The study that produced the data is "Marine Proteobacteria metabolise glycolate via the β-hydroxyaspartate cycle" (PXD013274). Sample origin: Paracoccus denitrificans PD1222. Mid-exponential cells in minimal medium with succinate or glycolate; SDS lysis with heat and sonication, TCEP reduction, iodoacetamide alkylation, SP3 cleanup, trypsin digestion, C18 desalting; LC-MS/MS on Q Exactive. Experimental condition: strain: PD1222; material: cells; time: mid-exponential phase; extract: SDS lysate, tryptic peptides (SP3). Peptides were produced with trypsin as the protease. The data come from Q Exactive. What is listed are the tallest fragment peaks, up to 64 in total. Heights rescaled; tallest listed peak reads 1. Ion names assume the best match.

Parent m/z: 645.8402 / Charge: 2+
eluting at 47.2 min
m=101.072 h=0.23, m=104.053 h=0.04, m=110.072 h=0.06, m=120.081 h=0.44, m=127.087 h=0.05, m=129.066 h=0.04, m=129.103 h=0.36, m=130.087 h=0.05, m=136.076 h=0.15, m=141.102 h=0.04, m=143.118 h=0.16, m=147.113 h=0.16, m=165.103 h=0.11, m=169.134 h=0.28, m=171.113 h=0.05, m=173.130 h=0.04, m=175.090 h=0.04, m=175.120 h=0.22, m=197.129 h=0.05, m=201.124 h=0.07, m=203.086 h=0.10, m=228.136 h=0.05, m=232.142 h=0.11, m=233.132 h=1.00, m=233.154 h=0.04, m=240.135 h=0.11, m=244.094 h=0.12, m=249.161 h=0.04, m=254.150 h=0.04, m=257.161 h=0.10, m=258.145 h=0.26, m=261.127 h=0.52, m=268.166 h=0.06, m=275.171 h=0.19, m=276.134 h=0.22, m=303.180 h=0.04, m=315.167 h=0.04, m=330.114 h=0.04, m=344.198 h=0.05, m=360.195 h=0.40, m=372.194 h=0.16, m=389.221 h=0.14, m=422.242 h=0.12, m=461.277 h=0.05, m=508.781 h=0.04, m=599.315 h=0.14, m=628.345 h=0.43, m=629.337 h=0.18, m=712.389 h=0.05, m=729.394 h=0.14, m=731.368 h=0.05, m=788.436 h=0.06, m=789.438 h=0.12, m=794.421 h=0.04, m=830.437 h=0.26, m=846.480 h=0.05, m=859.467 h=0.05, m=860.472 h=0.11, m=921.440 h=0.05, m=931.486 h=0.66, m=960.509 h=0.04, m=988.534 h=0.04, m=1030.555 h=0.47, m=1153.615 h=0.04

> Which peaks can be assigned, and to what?
- y1 +R, 175.120
- y2 +G, 232.142
- y6, 628.345
- y7 +T, 729.394
- y8 +T, 830.437
- y9 +T, 931.486
- y10 +V, 1030.555
- b2 +M(ox)I, 261.127
- b3 +V, 360.195
- b2-CH4SO, 197.129
- a2, 233.132
- int GI-CO, 143.118
- int GI, 171.113
- int VT-CO, 173.130
- int VT, 201.124
- int PGI, 268.166
- immonium M, 104.053

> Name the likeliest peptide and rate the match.
#1 M(ox)IVTTTPGIEGR: 0.99

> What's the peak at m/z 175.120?
Identity of m/z 175.120: y1 - the last residue (R), charge 1+.

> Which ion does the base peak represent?
m/z 233.132: a2, the first 2 residues (MI), charge 1+, minus CO.

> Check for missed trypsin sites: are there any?
No site was missed.